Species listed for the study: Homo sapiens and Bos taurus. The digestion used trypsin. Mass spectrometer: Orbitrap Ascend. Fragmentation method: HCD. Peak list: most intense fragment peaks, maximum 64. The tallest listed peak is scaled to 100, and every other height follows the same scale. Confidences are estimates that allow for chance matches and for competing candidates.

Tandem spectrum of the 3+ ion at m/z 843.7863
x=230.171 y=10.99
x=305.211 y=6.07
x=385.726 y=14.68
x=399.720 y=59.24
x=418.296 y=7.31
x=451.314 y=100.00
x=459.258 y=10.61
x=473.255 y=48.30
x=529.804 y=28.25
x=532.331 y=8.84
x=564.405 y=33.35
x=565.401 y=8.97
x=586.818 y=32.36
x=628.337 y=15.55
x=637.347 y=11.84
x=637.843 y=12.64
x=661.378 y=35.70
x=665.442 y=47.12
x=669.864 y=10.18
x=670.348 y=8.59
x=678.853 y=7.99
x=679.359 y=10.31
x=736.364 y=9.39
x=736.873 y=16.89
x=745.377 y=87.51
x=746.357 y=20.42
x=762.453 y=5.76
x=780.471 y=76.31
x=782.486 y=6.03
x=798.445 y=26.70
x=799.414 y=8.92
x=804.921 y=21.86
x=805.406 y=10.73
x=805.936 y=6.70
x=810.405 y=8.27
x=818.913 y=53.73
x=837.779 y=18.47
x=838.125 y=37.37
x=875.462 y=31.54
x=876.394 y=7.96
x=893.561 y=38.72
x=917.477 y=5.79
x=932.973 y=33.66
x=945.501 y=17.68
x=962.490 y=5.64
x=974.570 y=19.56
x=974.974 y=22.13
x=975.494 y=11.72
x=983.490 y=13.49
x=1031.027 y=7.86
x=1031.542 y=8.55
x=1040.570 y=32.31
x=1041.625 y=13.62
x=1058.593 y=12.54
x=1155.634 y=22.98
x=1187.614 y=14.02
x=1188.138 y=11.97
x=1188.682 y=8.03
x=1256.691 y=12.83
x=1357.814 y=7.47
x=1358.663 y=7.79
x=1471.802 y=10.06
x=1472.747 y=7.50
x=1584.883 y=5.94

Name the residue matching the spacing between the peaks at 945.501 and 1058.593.
The interval measures 113.092 and matches leucine or isoleucine (L/I), residue mass 113.084.

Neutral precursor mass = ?
Computed: 2528.337 Da. Method: (m/z − 1.00728) × 3.

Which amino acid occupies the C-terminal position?
It is lysine (K).

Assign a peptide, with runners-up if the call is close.
[TMTpro]-LNEHFLNTTDFLDTIK[TMTpro] (prob. 0.99)

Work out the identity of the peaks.
305.211 -> whole tag, 399.720 -> b4++, 418.296 -> b1, 451.314 -> y1, 473.255 -> b5++, 529.804 -> b6++, 532.331 -> b2, 564.405 -> y2, 586.818 -> b7++, 628.337 -> b8-H2O++, 637.347 -> b8++, 637.843 -> b8++ iso1, 661.378 -> b3, 665.442 -> y3, 678.853 -> b9-H2O++, 679.359 -> b9-NH3++, 736.364 -> b10-H2O++, 736.873 -> b10-NH3++, 745.377 -> b10++, 762.453 -> y4-H2O, 780.471 -> y4, 798.445 -> b4, 810.405 -> b11-NH3++, 818.913 -> b11++, 837.779 -> parent-H2O+++, 838.125 -> parent-NH3+++, 875.462 -> b12++, 893.561 -> y5, 932.973 -> b13++, 945.501 -> b5, 974.974 -> b14-NH3++, 983.490 -> b14++, 1031.027 -> b15-H2O++, 1031.542 -> b15-NH3++, 1040.570 -> b6-H2O, 1058.593 -> b6, 1155.634 -> b7-NH3, 1256.691 -> y8, 1471.802 -> y10, 1472.747 -> b10-NH3, 1584.883 -> y11